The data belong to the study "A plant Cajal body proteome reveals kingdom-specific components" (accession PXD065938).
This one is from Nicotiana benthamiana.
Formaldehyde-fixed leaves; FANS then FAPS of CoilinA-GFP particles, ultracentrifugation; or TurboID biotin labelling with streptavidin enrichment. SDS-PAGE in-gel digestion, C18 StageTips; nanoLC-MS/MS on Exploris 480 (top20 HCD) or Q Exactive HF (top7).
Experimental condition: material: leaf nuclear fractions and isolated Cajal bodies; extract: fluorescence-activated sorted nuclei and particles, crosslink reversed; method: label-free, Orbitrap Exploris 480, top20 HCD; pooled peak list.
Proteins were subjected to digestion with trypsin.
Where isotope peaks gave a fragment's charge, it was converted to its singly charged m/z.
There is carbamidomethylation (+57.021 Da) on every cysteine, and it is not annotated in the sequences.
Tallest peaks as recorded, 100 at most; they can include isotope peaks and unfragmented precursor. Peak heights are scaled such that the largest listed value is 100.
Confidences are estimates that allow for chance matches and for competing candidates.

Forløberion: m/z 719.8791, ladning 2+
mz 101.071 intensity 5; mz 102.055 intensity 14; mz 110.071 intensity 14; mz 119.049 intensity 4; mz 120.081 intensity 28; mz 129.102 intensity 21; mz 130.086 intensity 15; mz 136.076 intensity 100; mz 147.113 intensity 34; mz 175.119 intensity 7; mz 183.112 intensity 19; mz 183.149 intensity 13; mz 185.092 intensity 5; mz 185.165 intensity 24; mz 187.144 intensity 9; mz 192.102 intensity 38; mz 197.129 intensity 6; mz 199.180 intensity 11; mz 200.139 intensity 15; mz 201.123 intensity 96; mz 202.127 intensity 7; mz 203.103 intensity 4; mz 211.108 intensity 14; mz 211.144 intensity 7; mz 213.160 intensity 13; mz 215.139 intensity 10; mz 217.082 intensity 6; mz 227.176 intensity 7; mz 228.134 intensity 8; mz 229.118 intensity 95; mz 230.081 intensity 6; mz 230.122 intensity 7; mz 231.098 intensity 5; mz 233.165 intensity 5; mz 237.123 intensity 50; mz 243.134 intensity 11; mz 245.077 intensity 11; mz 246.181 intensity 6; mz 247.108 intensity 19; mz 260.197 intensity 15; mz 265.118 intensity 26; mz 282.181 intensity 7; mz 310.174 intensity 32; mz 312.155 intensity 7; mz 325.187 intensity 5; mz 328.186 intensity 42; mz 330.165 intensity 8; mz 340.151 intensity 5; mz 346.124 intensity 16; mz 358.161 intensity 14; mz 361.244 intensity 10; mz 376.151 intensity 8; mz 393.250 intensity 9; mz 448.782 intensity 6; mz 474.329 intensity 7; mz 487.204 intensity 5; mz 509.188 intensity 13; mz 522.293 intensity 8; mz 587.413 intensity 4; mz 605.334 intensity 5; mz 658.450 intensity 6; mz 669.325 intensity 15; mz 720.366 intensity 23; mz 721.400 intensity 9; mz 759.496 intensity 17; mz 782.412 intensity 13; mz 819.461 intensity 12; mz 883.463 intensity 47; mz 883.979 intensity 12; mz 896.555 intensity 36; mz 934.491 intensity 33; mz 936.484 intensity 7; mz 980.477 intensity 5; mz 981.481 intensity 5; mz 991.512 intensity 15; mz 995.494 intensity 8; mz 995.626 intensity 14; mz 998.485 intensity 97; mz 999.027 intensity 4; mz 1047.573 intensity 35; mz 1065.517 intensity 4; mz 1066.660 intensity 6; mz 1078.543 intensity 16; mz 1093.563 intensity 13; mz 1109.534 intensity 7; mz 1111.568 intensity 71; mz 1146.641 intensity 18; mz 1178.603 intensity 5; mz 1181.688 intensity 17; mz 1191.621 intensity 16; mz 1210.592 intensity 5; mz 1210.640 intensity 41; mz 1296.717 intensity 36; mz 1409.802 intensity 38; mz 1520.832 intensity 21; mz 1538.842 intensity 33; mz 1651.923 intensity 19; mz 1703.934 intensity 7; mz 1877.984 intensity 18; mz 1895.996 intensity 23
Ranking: {"EVVLDTLM(+15.99)EFVK": "very high, 99%"}
Modifications: oxidation on M8
Elemental formula: C65H107N13O21S
Precursor mass error: +0.8 ppm
Bond coverage: 10 of 11
Measured neutral mass: 1437.744 Da
Order not fixed by the main ion series: E1-V2
Peak identities: 102.055 -> a1+, 120.081 -> Imm-F, 129.102 -> y1-H2O+, 130.086 -> y1-NH3+, 147.113 -> y1+, 201.123 -> a2+, 202.127 -> a2+ isotope, 211.108 -> b2-H2O+, 229.118 -> b2+, 230.122 -> b2+ isotope, 246.181 -> y2+, 310.174 -> b3-H2O+, 312.155 -> internal LDT-H2O, 328.186 -> b3+, 330.165 -> internal LDT, 393.250 -> y3+, 522.293 -> y4+, 605.334 -> y5-CH4SO+, 669.325 -> y5+, 782.412 -> y6+, 819.461 -> y7-CH4SO+, 883.463 -> y7+, 934.491 -> y8-CH4SO+, 980.477 -> y8-H2O+, 981.481 -> y8-H2O+ isotope, 998.485 -> y8+, 1047.573 -> y9-CH4SO+, 1093.563 -> y9-H2O+, 1111.568 -> y9+, 1146.641 -> y10-CH4SO+, 1210.640 -> y10+